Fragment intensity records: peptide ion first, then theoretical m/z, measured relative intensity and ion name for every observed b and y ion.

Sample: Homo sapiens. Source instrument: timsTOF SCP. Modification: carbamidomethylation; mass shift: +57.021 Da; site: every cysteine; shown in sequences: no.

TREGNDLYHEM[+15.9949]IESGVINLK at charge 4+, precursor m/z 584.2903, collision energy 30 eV
```
258.156;82 b2
260.197;60 y2
365.727;69 y7++
374.240;59 y3
444.220;47 b4
487.324;63 y4
558.263;62 b5
586.392;18 y5
608.273;90 b10++
643.414;60 y6
673.290;73 b6
681.791;100 b11++
730.446;73 y7
802.854;64 b13++
859.488;74 y8
```

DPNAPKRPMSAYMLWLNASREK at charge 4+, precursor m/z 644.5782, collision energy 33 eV
```
327.130;55 b3
352.688;100 y6++
390.212;78 b7++
398.167;36 b4
519.289;47 y4
590.326;62 y5
664.824;95 b12++
704.369;56 y6
730.345;64 b13++
784.898;91 y13++
786.887;43 b14++
879.926;44 b15++
1003.532;35 y8
1007.509;75 b9
1116.616;49 y9
```

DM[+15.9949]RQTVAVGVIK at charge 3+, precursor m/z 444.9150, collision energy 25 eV
```
260.197;15 y2
274.118;70 b4++
324.642;64 b5++
343.234;49 y7++
359.265;47 y3
374.176;36 b6++
416.287;57 y4
419.171;42 b3
515.355;80 y5
535.838;44 y10++
547.229;54 b4
586.392;100 y6
648.277;72 b5
685.461;39 y7
747.345;48 b6
786.508;56 y8
818.383;33 b7
```

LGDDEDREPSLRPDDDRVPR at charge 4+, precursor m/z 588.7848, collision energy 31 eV
```
264.174;4 y4++
272.172;40 y2
321.688;100 y5++
371.240;8 y3
401.167;41 b4
485.241;53 y8++
642.368;29 y5
645.236;21 b6
757.395;34 y6
798.368;41 b14++
855.882;44 b15++
930.380;28 b8
1114.465;15 b10
```

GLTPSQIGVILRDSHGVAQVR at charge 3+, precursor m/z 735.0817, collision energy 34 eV
```
272.160;79 b3
427.236;77 y8++
584.304;65 b6
629.373;6 y6
675.884;44 y12++
697.388;30 b7
725.418;49 y13++
753.929;42 y14++
754.409;64 b8
787.936;6 b15++
810.471;72 y15++
853.464;61 y8
874.500;63 y16++
918.016;74 y17++
966.542;100 y18++
966.562;59 b10
1017.066;29 y19++
```

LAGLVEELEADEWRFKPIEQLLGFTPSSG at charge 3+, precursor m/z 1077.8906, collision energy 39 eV
```
347.156;61 y4
448.204;98 y5
454.302;35 b5
652.294;100 y7
712.388;80 b7
878.462;71 y9
1392.734;38 b24++
```

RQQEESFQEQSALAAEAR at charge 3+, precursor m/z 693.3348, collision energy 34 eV
```
246.156;35 y2
285.167;42 b2
375.199;31 y3
379.675;76 b6++
413.226;52 b3
446.236;83 y4
453.209;44 b7++
458.746;27 y9++
517.239;33 b8++
517.273;100 y5
523.267;34 y10++
542.268;31 b4
581.760;56 b9++
630.357;61 y6
660.831;61 y12++
671.311;35 b5
689.305;75 b11++
701.394;45 y7
704.347;16 y13++
724.824;40 b12++
758.343;32 b6
781.366;34 b13++
788.426;49 y8
905.411;27 b7
916.485;20 y9
1033.470;27 b8
1045.527;28 y10
1162.512;33 b9
1173.586;38 y11
```

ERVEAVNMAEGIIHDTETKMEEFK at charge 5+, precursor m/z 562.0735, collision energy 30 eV
```
286.151;11 b2
294.181;35 y2
342.687;27 b6++
385.219;28 b3
399.709;33 b7++
406.205;38 y6++
423.224;31 y3
465.229;47 b8++
514.262;54 b4
552.266;17 y4
571.774;10 y9++
585.299;90 b5
629.287;32 y10++
683.307;47 y5
684.367;100 b6
697.816;48 y11++
754.359;28 y12++
798.410;23 b7
810.901;38 y13++
811.402;21 y6
839.411;39 y14++
903.933;41 y15++
912.450;16 y7
929.451;29 b8
939.451;41 y16++
1000.488;17 b9
1394.626;6 y11
```

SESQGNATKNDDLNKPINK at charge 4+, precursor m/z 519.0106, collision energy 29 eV
```
217.082;58 b2
304.114;34 b3
374.240;62 y3
413.761;69 y7++
471.274;49 y8++
471.293;100 y4
585.809;61 y10++
599.388;72 y5
603.237;35 b6
649.857;81 y11++
713.430;65 y6
735.899;67 y13++
792.921;98 y14++
821.431;60 y15++
826.515;52 y7
941.541;67 y8
```

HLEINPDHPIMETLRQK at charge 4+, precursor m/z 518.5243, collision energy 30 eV
```
251.150;59 b2
380.193;72 b3
387.727;40 y6++
431.272;46 y3
478.733;63 b8++
493.277;100 b4
527.259;59 b9++
544.357;23 y4
583.801;66 b10++
607.320;61 b5
626.845;51 y10++
645.404;25 y5
704.373;33 b6
774.447;79 y6
819.400;48 b7
846.448;29 y14++
905.487;44 y7
```

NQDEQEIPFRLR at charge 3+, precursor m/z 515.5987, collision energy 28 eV
```
344.716;82 y5++
358.136;16 b3
401.258;66 y6++
444.304;24 y3
465.780;54 y7++
487.178;23 b4
529.809;46 y8++
594.330;42 y9++
615.237;20 b5
651.844;100 y10++
688.425;19 y5
715.873;30 y11++
```